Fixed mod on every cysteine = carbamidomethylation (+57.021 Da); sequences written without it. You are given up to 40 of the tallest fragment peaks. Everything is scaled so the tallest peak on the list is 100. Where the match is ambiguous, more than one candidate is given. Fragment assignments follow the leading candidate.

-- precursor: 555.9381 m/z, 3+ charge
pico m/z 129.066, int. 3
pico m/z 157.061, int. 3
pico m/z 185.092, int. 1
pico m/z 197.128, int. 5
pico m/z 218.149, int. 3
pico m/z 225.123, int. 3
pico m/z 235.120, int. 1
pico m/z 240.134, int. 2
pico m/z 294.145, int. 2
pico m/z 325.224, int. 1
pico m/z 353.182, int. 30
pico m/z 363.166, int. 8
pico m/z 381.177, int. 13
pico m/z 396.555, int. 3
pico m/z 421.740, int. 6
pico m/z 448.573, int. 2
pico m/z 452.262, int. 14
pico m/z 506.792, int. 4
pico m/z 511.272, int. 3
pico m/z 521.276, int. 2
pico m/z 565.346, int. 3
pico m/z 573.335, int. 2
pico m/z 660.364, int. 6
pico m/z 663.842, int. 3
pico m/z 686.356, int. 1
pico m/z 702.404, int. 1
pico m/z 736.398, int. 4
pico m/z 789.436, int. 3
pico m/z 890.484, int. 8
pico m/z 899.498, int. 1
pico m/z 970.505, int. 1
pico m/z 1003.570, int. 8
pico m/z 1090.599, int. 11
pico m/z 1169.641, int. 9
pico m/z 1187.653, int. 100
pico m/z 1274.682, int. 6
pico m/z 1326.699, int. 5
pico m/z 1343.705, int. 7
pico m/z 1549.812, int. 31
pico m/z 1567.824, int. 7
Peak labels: 1187.653: y11 | 452.262: y4 | 381.177: b4-H3PO4 | 1090.599: y10 | 1169.641: y11-H2O | 1003.570: y9 | 890.484: y8 | 1343.705: y13-H3PO4 | 1274.682: y12 | 197.128: a2 | 225.123: b2 | 565.346: y5 | 218.149: y2 | 789.436: y7 | 294.145: b3-H3PO4 | 185.092: internal-SP | 702.404: y6 | 235.120: internal-PH
Leading candidate: [Gln->pyro-Glu]-QLS[Phospho]SPSLTSHIPHAK, probability 0.70 or [Gln->pyro-Glu]-QLSS[Phospho]PSLTSHIPHAK, probability 0.30
The fragments leave the site open.
Source protein: Uncharacterized protein (A0A913YIW3)

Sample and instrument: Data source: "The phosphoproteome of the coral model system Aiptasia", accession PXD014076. Organism: Exaiptasia diaphana. Sample details: material: whole anemones; extract: TiO2 phosphopeptide enrichment after high pH fractionation. Protease: trypsin. Charge deconvolution was applied to those fragments whose charge was readable.